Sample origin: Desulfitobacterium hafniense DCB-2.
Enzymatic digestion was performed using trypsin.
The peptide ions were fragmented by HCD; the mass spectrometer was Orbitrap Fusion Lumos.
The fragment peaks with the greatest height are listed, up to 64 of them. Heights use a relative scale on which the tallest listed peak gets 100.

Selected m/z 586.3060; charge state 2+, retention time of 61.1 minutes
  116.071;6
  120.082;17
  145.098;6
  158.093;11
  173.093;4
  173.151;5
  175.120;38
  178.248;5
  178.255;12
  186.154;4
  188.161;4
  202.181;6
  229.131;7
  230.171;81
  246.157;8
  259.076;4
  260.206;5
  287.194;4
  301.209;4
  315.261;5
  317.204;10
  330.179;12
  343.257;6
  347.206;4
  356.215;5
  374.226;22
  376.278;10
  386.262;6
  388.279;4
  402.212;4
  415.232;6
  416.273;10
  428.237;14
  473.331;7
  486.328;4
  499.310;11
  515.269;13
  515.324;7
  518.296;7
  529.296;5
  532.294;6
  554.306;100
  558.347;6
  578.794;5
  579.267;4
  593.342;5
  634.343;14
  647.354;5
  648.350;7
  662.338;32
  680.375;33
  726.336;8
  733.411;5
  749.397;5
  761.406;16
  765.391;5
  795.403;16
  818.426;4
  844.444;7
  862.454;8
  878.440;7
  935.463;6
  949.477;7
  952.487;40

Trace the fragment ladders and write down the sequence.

Precursor m/z 586.3060, charge 2+, neutral mass 1170.597 Da.

y series | from C-terminus | start H2O + H+ (19.018):
y1 175.120: +156.102 = R
y2 246.157: +71.037 = A
y3 347.206: +101.049 = T
y5 593.342: +246.136 = a gap consistent with F + V
y6 680.375: +87.033 = S
y7 795.403: +115.028 = D
From the end of the y ladder to the whole peptide (MH+): 376.20 = M(+15.99) with the terminal +229.16

b series read N-terminus first; origin at a proton (1.007):
b 579.267: +578.260 = an unresolved gap
b 726.336: +147.069 = F

b 726.336 plus y 347.206 differs from the neutral mass plus two protons by 99.07 = V

Peptide matched to the spectrum: (+229.16)-M(+15.99)DSFVTAR, computed mass 1170.591 Da.

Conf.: almost certain
Fragment matches:
- 120.08: F immonium
- 158.09: y1-NH3
- 175.12: y1
- 229.13: y2-NH3
- 230.17: cleaved tag
- 246.16: y2
- 330.18: y3-NH3
- 347.21: y3
- 428.24: b2-CH4SO
- 515.27: b3-CH4SO
- 554.31: parent-CH4SO 2+
- 579.27: b3
- 593.34: y5
- 662.34: b4-CH4SO
- 680.38: y6
- 726.34: b4
- 761.41: b5-CH4SO
- 795.40: y7
- 862.45: b6-CH4SO